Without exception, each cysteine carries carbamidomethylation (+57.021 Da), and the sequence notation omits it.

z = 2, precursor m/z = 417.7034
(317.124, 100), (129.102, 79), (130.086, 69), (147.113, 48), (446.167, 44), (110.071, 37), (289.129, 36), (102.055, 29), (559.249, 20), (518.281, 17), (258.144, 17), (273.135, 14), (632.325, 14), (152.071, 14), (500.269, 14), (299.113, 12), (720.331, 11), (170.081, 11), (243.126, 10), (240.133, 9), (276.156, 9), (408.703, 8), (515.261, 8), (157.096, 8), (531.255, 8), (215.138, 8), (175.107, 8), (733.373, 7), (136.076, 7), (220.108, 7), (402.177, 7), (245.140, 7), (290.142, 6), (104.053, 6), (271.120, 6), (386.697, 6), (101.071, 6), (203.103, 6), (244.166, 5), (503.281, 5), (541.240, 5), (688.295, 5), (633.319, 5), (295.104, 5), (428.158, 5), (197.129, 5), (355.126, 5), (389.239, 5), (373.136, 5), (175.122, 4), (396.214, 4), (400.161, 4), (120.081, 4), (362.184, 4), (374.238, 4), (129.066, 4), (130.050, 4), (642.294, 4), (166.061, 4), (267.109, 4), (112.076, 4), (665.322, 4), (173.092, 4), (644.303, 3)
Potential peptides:
- NAMELEK	low, 60%
- PM(+15.99)SNLEK	very low, 15%
- none of these	very low, 25%
More than one sequence is compatible with the scan.
Precursor neutral mass: 833.392 Da
Peak assignments (top candidate):
y1 147.113
y2 276.156
y3 389.239
y4 518.281
b3 317.124
b4 446.167
b5 559.249
b6 688.295
y1-H2O 129.102
y1-NH3 130.086
y2-H2O 258.144
y4-H2O 500.269
b3-H2O 299.113
b4-H2O 428.158
b5-H2O 541.240
a3 289.129
a5 531.255
p-H2O(2+) 408.703
imm. E 102.055
imm. M 104.053

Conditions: The sample was prepared from Mus musculus. The sample: strain: PWK/PhJ; material: heart. The proteins were cleaved with trypsin. The peptide ions were fragmented by HCD; the mass spectrometer was Orbitrap Exploris 480.